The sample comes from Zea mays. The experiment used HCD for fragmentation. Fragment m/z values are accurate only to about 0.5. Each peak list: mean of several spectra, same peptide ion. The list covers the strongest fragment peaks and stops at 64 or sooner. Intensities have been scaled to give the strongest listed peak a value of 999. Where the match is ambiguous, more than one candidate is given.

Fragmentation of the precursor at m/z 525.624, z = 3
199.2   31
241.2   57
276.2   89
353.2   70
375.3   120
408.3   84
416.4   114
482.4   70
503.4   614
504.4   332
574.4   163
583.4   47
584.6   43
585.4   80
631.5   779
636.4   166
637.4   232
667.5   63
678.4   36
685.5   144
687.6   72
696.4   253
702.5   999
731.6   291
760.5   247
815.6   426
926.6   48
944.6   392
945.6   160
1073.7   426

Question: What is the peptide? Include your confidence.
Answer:
#1 LM(+15.99)AGIEELAQSLRK (99%)

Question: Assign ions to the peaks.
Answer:
* 408.3 = y(7)++
* 416.4 = y(3)
* 503.4 = y(4)
* 631.5 = y(5)
* 685.5 = y(6)-NH3
* 702.5 = y(6)
* 731.6 = y(13)++
* 760.5 = b(7)
* 815.6 = y(7)
* 944.6 = y(8) or b(9)
* 1073.7 = y(9)

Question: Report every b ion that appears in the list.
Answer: b7.

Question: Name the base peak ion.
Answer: m/z 702.5 corresponds to y(6), i.e. the last 6 residues (AQSLRK), charge 1+.